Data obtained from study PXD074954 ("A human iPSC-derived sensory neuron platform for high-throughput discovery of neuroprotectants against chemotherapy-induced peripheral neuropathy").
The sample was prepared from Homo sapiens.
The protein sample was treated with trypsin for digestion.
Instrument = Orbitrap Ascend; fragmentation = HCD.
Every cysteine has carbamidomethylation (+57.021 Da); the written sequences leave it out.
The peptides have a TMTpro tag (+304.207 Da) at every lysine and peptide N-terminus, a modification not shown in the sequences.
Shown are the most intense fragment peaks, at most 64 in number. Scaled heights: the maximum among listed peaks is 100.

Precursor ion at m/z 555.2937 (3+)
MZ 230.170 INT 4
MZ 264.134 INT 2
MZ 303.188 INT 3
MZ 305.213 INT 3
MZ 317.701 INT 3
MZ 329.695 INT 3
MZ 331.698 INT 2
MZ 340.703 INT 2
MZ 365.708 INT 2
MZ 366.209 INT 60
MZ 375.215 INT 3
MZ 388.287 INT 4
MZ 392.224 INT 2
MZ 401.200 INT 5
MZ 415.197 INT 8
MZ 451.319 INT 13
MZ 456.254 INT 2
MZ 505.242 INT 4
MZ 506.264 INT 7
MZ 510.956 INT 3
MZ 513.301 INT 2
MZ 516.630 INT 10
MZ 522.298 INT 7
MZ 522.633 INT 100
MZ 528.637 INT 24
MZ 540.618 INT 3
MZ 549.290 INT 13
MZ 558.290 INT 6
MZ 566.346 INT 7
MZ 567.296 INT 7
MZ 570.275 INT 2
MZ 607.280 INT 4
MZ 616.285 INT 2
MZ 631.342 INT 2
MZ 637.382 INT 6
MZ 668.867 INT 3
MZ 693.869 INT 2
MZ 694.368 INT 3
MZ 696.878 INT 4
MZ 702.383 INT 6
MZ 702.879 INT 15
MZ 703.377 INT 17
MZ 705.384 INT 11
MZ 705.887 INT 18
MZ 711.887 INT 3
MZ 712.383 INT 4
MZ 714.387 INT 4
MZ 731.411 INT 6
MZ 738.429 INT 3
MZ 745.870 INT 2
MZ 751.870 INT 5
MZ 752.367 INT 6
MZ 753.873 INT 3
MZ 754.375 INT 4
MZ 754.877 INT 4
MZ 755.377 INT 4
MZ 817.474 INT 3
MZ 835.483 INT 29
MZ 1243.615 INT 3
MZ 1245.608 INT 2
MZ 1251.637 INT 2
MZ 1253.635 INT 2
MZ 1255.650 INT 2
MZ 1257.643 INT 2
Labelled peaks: 451.32 [y1 +K]; 566.35 [y2 +D]; 637.38 [y3 +A]; 738.43 [y4 +T]; 835.48 [y5 +P]; 303.19 [b3^2 +SGR]; 331.70 [b4^2 +G]; 415.20 [b5^2 +S(+79.97)]; 607.28 [b9^2]; 817.47 [y5-H2O]; 731.41 [b5-H3PO4]; 366.21 [b5-H3PO4^2]; 505.24 [b7-H2O^2]; 558.29 [b9-H3PO4^2]; 522.63 [p-H3PO4^3]; 549.29 [p-H2O^3]; 305.21 [tag ion]
Best candidate: SGRGS(+79.97)PTADK
How sure: 99%
Next best: none found
Chemical formula: C54[13C]14H117N16[15N]4O25P | Precursor mass error: +0.3 ppm | Explained intensity: 54%